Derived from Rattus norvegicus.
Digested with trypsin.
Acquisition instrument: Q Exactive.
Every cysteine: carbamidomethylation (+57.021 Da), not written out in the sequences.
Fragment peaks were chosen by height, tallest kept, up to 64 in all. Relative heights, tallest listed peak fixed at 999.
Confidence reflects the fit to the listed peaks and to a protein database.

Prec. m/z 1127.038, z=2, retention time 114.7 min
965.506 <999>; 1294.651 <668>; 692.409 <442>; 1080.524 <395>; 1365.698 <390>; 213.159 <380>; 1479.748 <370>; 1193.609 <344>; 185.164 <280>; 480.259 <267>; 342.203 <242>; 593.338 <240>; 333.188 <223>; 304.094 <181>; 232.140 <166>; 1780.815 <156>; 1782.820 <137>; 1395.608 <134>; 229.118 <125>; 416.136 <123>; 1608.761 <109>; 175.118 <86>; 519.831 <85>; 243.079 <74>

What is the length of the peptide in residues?
Peptide length = 21 residues.

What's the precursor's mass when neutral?
2252.061 Da, from (m/z − 1.00728) × 2.

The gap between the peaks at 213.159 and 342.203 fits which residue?
The interval measures 129.044 and matches glutamate (E), residue mass 129.043.

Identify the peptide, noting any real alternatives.
IVEMGDENATLDGTDVLFTGR (prob. 0.99)

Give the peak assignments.
y1 175.118, a2 185.164, b2 213.159, internal VE 229.118, y2 232.140, internal MGD 304.094, y3 333.188, b3 342.203, y4 480.259, y5 593.338, y6 692.409, y9 965.506, y10 1080.524, y11 1193.609, y12 1294.651, y13 1365.698, y14 1479.748, y15 1608.761, y17 1780.815

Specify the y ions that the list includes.
y1, y2, y3, y4, y5, y6, y9, y10, y11, y12, y13, y14, y15 and y17.

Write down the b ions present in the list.
b2 and b3.

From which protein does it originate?
Putative hydrolase DDAH2 (Ddah2, Q6MG60), residues 114 to 134.